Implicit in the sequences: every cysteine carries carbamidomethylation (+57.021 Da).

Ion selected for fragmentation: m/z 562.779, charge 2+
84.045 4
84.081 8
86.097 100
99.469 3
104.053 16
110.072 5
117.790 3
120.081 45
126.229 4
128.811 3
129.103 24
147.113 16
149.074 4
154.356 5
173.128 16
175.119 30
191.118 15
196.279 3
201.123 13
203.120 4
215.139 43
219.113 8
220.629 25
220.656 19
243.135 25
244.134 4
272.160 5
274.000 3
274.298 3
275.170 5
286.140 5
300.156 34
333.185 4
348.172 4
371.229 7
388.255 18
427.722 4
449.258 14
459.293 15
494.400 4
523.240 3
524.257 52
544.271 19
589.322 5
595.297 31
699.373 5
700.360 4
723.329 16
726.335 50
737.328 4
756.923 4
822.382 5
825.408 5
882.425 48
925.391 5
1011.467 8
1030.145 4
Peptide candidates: {"IEGVMAPHDR": 0.99}
Formula: C47H77N15O15S | Intensity explained: 55% | Backbone bonds with an ion: 7 of 9 | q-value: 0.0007 | Observed mass: 1123.543 Da | Order not fixed by the main ion series: P7-D9
Annotated peaks: 84.045: E-H2O immonium, 86.097: L/I immonium, 104.053: M immonium, 110.072: H immonium, 175.119: y1, 215.139: a2, 243.135: b2, 272.160: a3, 286.140: EGV internal, 300.156: b3, 524.257: y4, 595.297: y5, 726.335: y6, 825.408: y7, 882.425: y8, 1011.467: y9

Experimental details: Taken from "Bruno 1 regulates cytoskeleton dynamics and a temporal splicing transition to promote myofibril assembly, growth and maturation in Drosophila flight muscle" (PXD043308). organism=Drosophila melanogaster. Experimental condition: material: flight muscle. The peptides come from proteins digested with trypsin. Instrument used: Q Exactive HF. Fragmentation used: HCD.